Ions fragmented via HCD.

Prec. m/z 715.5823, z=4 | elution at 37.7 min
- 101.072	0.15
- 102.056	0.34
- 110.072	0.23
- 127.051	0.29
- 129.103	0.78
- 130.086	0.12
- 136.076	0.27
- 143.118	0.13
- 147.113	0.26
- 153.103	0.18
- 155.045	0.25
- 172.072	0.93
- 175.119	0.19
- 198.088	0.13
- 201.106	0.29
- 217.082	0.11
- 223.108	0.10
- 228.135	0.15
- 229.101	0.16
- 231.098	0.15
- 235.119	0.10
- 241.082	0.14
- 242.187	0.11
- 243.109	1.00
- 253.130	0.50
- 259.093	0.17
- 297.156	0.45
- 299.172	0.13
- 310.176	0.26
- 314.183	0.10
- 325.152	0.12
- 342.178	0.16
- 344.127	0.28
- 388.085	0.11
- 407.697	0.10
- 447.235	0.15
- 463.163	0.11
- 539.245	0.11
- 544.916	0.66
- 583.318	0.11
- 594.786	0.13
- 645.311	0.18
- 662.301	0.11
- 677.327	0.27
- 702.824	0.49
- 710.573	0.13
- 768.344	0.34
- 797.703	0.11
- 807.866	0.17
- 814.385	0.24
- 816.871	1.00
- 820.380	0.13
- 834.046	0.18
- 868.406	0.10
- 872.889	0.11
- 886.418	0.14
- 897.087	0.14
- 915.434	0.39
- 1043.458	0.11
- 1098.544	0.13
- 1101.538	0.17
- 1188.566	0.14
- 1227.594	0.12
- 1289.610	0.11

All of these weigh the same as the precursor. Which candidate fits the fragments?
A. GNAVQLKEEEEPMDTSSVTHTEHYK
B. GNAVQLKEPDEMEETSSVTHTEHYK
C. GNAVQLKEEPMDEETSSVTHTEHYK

A, peptide GNAVQLKEEEEPMDTSSVTHTEHYK. b and y ions with a match: 22 for A, 16 for B and 16 for C.

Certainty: 0.99
Marked peaks: 101.072 [immonium Q] | 102.056 [immonium E] | 110.072 [immonium H] | 129.103 [y1-H2O+] | 130.086 [y1-NH3+] | 136.076 [immonium Y] | 147.113 [y1+] | 155.045 [b2-NH3+] | 172.072 [b2+] | 201.106 [int PM-CO] | 217.082 [int DT] | 228.135 [int VQ] | 229.101 [int PM] | 231.098 [int TE] | 241.082 [int EE-H2O] | 242.187 [int LK] | 243.109 [b3+] | 259.093 [int EE] | 299.172 [int AVQ] | 310.176 [y2+] | 314.183 [a4+] | 325.152 [b4-NH3+] | 342.178 [b4+] | 344.127 [int PMD] | 407.697 [y6++] | 447.235 [y3+] | 544.916 [y14+++] | 583.318 [b6+] | 594.786 [y10++] | 645.311 [y11++] | 677.327 [y5+] | 702.824 [y12++] | 768.344 [y13++] | 807.866 [y14-H2O++] | 814.385 [y6+] | 816.871 [y14++] | 915.434 [y7+] | 1098.544 [b10+] | 1101.538 [y9+] | 1188.566 [y10+] | 1227.594 [b11+] | 1289.610 [y11+]